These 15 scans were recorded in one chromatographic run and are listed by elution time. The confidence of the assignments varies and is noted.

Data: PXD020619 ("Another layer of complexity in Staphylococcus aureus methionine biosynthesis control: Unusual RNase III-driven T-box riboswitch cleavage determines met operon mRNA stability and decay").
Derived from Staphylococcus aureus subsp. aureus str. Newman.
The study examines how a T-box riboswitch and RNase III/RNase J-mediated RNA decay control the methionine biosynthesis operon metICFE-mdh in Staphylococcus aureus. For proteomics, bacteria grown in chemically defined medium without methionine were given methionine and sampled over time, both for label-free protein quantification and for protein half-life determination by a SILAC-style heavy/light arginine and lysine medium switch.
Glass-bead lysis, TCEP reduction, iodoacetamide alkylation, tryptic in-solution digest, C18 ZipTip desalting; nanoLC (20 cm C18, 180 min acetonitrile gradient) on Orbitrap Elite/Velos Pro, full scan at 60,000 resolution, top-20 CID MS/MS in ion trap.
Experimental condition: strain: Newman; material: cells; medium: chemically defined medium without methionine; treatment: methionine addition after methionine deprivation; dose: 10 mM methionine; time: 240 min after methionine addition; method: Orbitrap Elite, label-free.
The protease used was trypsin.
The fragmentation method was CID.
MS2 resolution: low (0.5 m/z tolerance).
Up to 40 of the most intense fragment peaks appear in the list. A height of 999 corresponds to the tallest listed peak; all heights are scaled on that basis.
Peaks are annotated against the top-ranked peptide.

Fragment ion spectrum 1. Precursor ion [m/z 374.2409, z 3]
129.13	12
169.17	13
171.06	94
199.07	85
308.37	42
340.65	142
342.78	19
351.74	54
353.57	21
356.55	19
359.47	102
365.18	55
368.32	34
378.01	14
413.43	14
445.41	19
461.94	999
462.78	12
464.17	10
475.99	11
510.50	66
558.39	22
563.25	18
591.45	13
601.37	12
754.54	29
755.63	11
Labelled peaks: 558.39 [y4] | 754.54 [y6 +PV] | 461.94 [y8++ +PA] | 308.37 [y8+++] | 510.50 [y9++ +P] | 340.65 [y9+++] | 199.07 [b2 +TP] | 171.06 [a2] | 368.32 [parent-H2O+++] | 755.63 [y6 iso1]
Best match: TPPAPVLLK(cam)K
Posterior probability: 0.70
Also possible: none of these (prob. 0.30)

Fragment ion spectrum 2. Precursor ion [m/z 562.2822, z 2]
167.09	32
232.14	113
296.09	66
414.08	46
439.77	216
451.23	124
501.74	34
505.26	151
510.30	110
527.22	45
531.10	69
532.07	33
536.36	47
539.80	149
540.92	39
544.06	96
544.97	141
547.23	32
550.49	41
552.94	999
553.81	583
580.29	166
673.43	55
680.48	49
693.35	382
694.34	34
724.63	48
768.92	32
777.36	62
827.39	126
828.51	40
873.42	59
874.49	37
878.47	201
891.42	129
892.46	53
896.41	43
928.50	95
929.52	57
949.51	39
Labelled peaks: 451.23 [y3 +FER] | 580.29 [y4 +E] | 693.35 [y5 +L] | 878.47 [y6 +K(cam)] | 439.77 [y6++] | 505.26 [y7++ +M] | 673.43 [b5] | 949.51 [b7 +FE] | 414.08 [b3-NH3] | 527.22 [b4-NH3] | 552.94 [parent-H2O++] | 694.34 [y5 iso1]
Best match: NMK(cam)LEFER
Posterior probability: 0.75
Also possible: none of these (prob. 0.25)

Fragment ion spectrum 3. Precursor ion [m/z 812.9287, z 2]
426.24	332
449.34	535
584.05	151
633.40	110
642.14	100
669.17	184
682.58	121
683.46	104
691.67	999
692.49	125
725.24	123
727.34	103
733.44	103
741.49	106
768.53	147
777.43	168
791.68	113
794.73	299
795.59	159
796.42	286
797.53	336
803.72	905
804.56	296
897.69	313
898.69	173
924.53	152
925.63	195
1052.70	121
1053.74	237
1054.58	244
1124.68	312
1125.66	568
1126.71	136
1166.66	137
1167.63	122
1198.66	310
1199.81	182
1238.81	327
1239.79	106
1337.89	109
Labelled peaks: 426.24 [y4] | 768.53 [y7 +VSR] | 897.69 [y8 +E] | 449.34 [y8++] | 642.14 [y12++] | 691.67 [y13++ +V] | 727.34 [b7] | 1198.66 [b11] | 1166.66 [y11-NH3] | 682.58 [y13-H2O++] | 803.72 [parent-H2O++] | 898.69 [y8 iso1] | 1167.63 [y11-NH3 iso1] | 1199.81 [b11 iso1]
Best match: IEVVNGDEVSRPGPR with an M+1 precursor
Posterior probability: 0.99
Also possible: -
Protein match: Iron compound ABC transporter, iron compound-binding protein (NWMN_0581, A0A0H3K6J6)
Position in protein: 266-280

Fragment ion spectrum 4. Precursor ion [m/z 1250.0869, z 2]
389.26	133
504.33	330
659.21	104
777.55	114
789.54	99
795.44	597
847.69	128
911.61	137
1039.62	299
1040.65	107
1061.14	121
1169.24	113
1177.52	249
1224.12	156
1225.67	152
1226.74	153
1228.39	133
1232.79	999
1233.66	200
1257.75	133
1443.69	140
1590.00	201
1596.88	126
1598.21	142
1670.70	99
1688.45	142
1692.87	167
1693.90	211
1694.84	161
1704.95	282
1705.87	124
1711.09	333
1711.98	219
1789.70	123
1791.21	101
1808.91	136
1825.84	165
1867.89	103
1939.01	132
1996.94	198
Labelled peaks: 389.26 [y4] | 504.33 [y5 +N(deam)] | 795.44 [y7 +YK] | 1039.62 [y9 +ED] | 1225.67 [y11 +SV] | 1596.88 [y14 +NEQ] | 1711.09 [y15 +N] | 1825.84 [y16 +D] | 1939.01 [y17 +L] | 789.54 [b7] | 1590.00 [b14] | 1704.95 [b15 +D] | 1867.89 [b16 +Y] | 777.55 [y7-H2O] | 1692.87 [y15-H2O] | 1693.90 [y15-NH3] | 1808.91 [y16-NH3] | 1061.14 [y19-H2O++] | 1257.75 [b11-NH3] | 1443.69 [b13-NH3] | 1040.65 [y9 iso1] | 1694.84 [y15-NH3 iso1] | 1705.87 [b15 iso1] | 1711.98 [y15 iso1]
Best match: FVNEALDNNEQSVEDYKN(deam)GKGK
Posterior probability: 0.95
Also possible: -
Protein match: Aspartyl/glutamyl-tRNA(Asn/Gln) amidotransferase subunit B (gatB, A6QIC7)
Position in protein: 421-442

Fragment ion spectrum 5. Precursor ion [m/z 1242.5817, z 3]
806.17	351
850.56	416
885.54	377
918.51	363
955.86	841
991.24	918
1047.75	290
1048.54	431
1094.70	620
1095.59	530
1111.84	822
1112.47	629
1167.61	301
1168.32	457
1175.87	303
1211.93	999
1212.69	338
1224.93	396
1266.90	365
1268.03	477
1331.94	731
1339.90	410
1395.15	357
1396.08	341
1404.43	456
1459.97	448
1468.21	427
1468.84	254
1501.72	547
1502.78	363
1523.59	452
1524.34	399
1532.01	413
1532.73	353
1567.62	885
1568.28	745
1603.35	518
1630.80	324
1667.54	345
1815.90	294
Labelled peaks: 850.56 [y7] | 1094.70 [y9 +ED] | 806.17 [y14++] | 955.86 [y17++ +GQN(deam)] | 1048.54 [y19++ +NA] | 1112.47 [y21++ +GA] | 1211.93 [y23++ +AQ] | 1404.43 [y26++ +QQQ] | 1468.21 [y27++ +Q] | 1567.62 [y29++ +AQ] | 1603.35 [y30++ +A] | 1667.54 [y31++ +Q] | 918.51 [b8] | 1501.72 [b13] | 1266.90 [b24++] | 1095.59 [y9 iso1] | 1502.78 [b13 iso1]
Best match: VYEQAAQQQQQAQGANAGQN(deam)NDSTVEDAEFKEVK with an M+1 precursor
Posterior probability: 0.30
Also possible: VYEQAAQQQQQAQGANAGQNN(deam)DSTVEDAEFKEVK with an M+1 precursor (prob. 0.25); VYEQAAQQQQQAQGAN(deam)AGQNNDSTVEDAEFKEVK with an M+1 precursor (prob. 0.20); VYEQAAQQQQQ(deam)AQGANAGQNNDSTVEDAEFKEVK with an M+1 precursor (prob. 0.05); none of these (prob. 0.20)

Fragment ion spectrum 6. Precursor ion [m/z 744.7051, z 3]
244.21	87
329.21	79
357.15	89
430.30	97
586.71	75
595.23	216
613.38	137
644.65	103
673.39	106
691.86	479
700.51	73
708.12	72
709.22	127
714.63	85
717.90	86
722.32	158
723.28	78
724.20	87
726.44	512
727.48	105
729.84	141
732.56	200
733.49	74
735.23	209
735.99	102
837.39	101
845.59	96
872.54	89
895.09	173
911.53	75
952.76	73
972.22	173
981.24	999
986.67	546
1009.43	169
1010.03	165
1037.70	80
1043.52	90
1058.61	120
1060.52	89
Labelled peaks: no assignments
Best match: not identified

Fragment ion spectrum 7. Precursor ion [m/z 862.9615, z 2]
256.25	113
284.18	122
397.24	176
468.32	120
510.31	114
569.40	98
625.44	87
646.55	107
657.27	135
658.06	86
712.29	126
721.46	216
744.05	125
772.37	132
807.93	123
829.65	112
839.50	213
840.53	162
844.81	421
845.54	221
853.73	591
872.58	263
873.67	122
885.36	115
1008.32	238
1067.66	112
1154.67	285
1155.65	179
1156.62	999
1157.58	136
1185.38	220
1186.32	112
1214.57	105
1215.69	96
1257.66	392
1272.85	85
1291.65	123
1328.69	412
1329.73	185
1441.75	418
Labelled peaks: 1156.62 [y9] | 1257.66 [y10 +T] | 1328.69 [y11 +A] | 1441.75 [y12 +I] | 721.46 [y12++] | 284.18 [b2 +(cam)-II] | 397.24 [b3 +I] | 468.32 [b4 +A] | 569.40 [b5 +T] | 256.25 [a2] | 853.73 [parent-H2O++] | 1157.58 [y9 iso1] | 1329.73 [y11 iso1]
Best match: (cam)-IIIATPQQWMTHTK
Posterior probability: 0.25
Also possible: none of these (prob. 0.75)

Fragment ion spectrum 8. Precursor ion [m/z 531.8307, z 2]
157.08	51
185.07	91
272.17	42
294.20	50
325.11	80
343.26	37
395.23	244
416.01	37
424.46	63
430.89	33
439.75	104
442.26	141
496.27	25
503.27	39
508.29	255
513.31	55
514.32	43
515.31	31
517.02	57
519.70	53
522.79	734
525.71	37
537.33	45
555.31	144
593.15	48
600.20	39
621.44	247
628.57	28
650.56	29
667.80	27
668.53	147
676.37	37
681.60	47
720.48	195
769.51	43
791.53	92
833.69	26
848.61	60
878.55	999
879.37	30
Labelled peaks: 294.20 [y2 +FK] | 395.23 [y3 +T] | 508.29 [y4 +L] | 621.44 [y5 +L] | 720.48 [y6 +V] | 791.53 [y7 +A] | 878.55 [y8 +S] | 439.75 [y8++] | 185.07 [b2 +AI] | 272.17 [b3 +S] | 343.26 [b4 +A] | 442.26 [b5 +V] | 555.31 [b6 +L] | 668.53 [b7 +L] | 769.51 [b8 +T] | 325.11 [b4-H2O] | 537.33 [b6-H2O] | 650.56 [b7-H2O] | 157.08 [a2] | 522.79 [parent-H2O++] | 879.37 [y8 iso1]
Best match: AISAVLLTFK
Posterior probability: 0.99
Also possible: -
Protein match: cysteine-S-conjugate beta-lyase (NWMN_0350, A0A0H3K6W7)
Position in protein: 78-87

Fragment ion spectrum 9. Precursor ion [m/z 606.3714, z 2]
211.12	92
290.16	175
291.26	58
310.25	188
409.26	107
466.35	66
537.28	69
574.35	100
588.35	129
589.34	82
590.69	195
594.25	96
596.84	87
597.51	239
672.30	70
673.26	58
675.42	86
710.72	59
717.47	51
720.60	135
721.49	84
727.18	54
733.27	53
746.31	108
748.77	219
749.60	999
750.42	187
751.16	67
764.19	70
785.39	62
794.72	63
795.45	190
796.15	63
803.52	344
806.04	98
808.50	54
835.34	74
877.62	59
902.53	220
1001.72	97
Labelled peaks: 574.35 [y6] | 675.42 [y7 +T] | 746.31 [y8 +A] | 803.52 [y9 +G] | 902.53 [y10 +V] | 1001.72 [y11 +V] | 211.12 [b2 +(+26)-LA] | 310.25 [b3 +V] | 409.26 [b4 +V] | 466.35 [b5 +G] | 537.28 [b6 +A] | 808.50 [b9 +TGL] | 785.39 [y9-H2O] | 597.51 [parent-H2O++]
Best match: (+26)-LAVVGATGLVGTK
Posterior probability: 0.85
Also possible: none of these (prob. 0.15)
Protein match: Aspartate-semialdehyde dehydrogenase (asd, A0A0H3KGC8)
Position in protein: 4-16

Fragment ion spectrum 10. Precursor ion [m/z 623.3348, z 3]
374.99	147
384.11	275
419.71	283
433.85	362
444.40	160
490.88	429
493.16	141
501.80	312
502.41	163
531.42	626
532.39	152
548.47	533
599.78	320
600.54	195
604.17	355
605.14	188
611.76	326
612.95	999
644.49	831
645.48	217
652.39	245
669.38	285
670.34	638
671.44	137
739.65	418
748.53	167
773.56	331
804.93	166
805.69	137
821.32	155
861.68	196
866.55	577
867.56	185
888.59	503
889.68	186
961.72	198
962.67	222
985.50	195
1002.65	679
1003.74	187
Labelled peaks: 444.40 [y4] | 531.42 [y5 +S] | 644.49 [y6 +L] | 773.56 [y7 +E] | 888.59 [y8 +D] | 1002.65 [y9 +N] | 501.80 [y9++] | 599.78 [y11++ +PV] | 670.34 [b5] | 866.55 [b7 +PV] | 433.85 [b7++] | 490.88 [b8++ +N] | 548.47 [b9++ +D] | 612.95 [b10++ +E] | 669.38 [b11++ +L] | 748.53 [b13++ +SA] | 861.68 [b15++ +LI] | 652.39 [b5-H2O] | 532.39 [y5 iso1] | 645.48 [y6 iso1] | 671.44 [b5 iso1] | 867.56 [b7 iso1] | 889.68 [y8 iso1] | 1003.74 [y9 iso1]
Best match: FIH(cam)QSPVNDELSALIK
Posterior probability: 0.40
Also possible: (cam)-FIHQSPVNDELSALIK (prob. 0.20); none of these (prob. 0.40)

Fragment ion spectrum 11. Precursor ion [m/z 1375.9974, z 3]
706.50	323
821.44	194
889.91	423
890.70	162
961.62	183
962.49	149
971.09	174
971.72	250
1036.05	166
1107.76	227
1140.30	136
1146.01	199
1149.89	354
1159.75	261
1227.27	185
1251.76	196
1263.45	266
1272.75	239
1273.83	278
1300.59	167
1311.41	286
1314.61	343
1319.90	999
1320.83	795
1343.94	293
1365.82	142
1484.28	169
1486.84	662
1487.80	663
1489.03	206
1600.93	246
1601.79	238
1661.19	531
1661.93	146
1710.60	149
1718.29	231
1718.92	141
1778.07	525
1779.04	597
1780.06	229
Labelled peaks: 706.50 [y6] | 821.44 [y7 +D] | 1251.76 [y11] | 889.91 [y16++] | 1036.05 [y18++ +EY] | 1149.89 [y20++ +NN] | 1263.45 [y22++ +PE] | 1319.90 [y23++ +N] | 1661.19 [y29++] | 1107.76 [y29+++] | 1718.29 [y30++ +D] | 1146.01 [y30+++] | 1227.27 [y32+++ +QD] | 961.62 [b8] | 1159.75 [b10 +VV] | 1272.75 [b11 +L] | 1486.84 [b13 +VD] | 1600.93 [b14 +N] | 971.09 [b17++ +PEN] | 1710.60 [b30++] | 1311.41 [y23-H2O++] | 1314.61 [y34+++ or b23-H2O++] | 1487.80 [b13 iso1] | 1601.79 [b14 iso1]
Best match: ALFDQDDRVVLVDNPENNEYPMAIN(deam)STNKDEVFVGR with an M+1 precursor
Posterior probability: 0.35
Also possible: ALFDQDDRVVLVDNPENNEYPMAINSTNKDEVFVGR with an M+2 precursor (prob. 0.15); ALFDQDDRVVLVDNPEN(deam)NEYPMAINSTNKDEVFVGR with an M+1 precursor (prob. 0.10); ALFDQDDRVVLVDNPENN(deam)EYPMAINSTNKDEVFVGR with an M+1 precursor (prob. 0.10); none of these (prob. 0.30)

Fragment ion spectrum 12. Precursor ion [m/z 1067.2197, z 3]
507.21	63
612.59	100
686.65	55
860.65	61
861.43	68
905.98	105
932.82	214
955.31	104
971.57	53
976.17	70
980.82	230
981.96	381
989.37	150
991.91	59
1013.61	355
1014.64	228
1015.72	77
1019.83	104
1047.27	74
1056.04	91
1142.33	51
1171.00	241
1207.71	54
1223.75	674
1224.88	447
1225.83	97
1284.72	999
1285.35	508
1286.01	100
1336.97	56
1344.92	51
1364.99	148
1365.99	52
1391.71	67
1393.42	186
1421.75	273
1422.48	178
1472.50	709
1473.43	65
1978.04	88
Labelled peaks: 1013.61 [y9] | 507.21 [y9++] | 1223.75 [y11 +PL] | 612.59 [y11++] | 1336.97 [y12 +L] | 905.98 [y16++] | 955.31 [y17++ +V] | 981.96 [y27+++] | 861.43 [b8] | 932.82 [b17++] | 989.37 [b18++ +L] | 980.82 [b18-NH3++] | 1014.64 [y9 iso1] | 1224.88 [y11 iso1]
Best match: (cam)-SLTGGC(cam)PMGPYIVTKDELPLPENVNIVTK
Posterior probability: 0.25
Also possible: none of these (prob. 0.75)

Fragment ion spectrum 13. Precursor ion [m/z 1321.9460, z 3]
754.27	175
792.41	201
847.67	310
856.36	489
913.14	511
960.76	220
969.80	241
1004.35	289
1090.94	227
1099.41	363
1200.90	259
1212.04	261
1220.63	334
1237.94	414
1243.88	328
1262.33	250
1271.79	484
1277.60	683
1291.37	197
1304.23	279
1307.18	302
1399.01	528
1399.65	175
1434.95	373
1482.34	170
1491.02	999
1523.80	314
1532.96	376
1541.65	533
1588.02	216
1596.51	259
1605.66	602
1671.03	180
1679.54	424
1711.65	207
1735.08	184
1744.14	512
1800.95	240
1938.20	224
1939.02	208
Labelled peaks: 754.27 [y6] | 1523.80 [y13] | 792.41 [b13++] | 1711.65 [b14 +Q] | 856.36 [b14++] | 913.14 [b15++ +I] | 969.80 [b16++ +I] | 1099.41 [b19++ +SGD] | 1277.60 [b22++ +Q(deam)DI] | 1399.01 [b24++ +KD] | 1434.95 [b25++ +A] | 1491.02 [b26++ +L] | 1541.65 [b27++ +T] | 1605.66 [b28++ +Q] | 1679.54 [b29++ +F] | 1744.14 [b30++ +E] | 1800.95 [b31++ +N] | 1200.90 [b31+++] | 1243.88 [b32+++ +E] | 1212.04 [b21-H2O++] | 1482.34 [b26-H2O++] | 1532.96 [b27-H2O++] | 1735.08 [b30-H2O++] | 1004.35 [b17-H2O++ or b17-NH3++]
Best match: EIVTSNHFNHQEFQIISGDQ(deam)DIKDALTQFENETD
Posterior probability: 0.40
Also possible: EIVTSNHFNHQEFQ(deam)IISGDQDIKDALTQFENETD (prob. 0.05); EIVTSN(deam)HFNHQEFQIISGDQDIKDALTQFENETD (prob. 0.05); EIVTSNHFN(deam)HQEFQIISGDQDIKDALTQFENETD (prob. 0.05); none of these (prob. 0.45)

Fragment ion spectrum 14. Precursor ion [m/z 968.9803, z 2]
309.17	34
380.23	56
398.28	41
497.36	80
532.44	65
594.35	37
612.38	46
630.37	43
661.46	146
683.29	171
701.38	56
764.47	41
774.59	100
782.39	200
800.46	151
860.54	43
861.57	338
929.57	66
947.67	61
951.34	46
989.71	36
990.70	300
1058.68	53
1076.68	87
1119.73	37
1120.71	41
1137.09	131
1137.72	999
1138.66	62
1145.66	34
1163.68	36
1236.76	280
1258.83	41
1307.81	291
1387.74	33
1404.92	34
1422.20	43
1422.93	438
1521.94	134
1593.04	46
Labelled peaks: 532.44 [y5] | 661.46 [y6 +Q(deam)] | 774.59 [y7 +I] | 861.57 [y8 +S] | 990.70 [y9 +E] | 1137.72 [y10 +F] | 1236.76 [y11 +V] | 1307.81 [y12 +A] | 1422.93 [y13 +D] | 1521.94 [y14 +V] | 1593.04 [y15 +A] | 630.37 [b7] | 701.38 [b8 +A] | 800.46 [b9 +V] | 947.67 [b10 +F] | 1076.68 [b11 +E] | 1163.68 [b12 +S] | 1119.73 [y10-H2O] | 1120.71 [y10-NH3] | 1404.92 [y13-H2O] | 398.28 [b5-H2O] | 497.36 [b6-H2O] | 612.38 [b7-H2O] | 683.29 [b8-H2O] | 782.39 [b9-H2O] | 929.57 [b10-H2O] | 1058.68 [b11-H2O] | 1145.66 [b12-H2O] | 1258.83 [b13-H2O] | 1387.74 [b14-H2O] | 1138.66 [y10 iso1]
Best match: EAGSAVDAVFESIQ(deam)NSLAK
Posterior probability: 0.70
Also possible: EAGSAVDAVFESIQN(deam)SLAK (prob. 0.30)
Protein match: DNA-binding protein HU (hup, Q99U17)
Position in protein: 20-38

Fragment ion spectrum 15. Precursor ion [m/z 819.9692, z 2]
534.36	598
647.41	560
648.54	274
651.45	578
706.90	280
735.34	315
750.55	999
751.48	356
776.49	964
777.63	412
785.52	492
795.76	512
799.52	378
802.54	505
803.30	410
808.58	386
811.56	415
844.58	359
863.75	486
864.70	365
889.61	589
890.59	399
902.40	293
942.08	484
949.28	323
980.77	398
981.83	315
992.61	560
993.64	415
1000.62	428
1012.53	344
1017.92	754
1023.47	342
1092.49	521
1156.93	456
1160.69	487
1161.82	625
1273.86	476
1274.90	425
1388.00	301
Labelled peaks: 534.36 [y5] | 647.41 [y6 +L] | 776.49 [y7 +E] | 889.61 [y8 +L] | 1160.69 [y11 +GDV] | 651.45 [b6] | 750.55 [b7 +V] | 863.75 [b8 +L] | 992.61 [b9 +E] | 1273.86 [y12 or b12-H2O] | 648.54 [y6 iso1] | 751.48 [b7 iso1] | 777.63 [y7 iso1] | 890.59 [y8 iso1] | 993.64 [b9 iso1]
Best match: (+26)-ILILGDVLELGENSK
Posterior probability: 0.65
Also possible: none of these (prob. 0.35)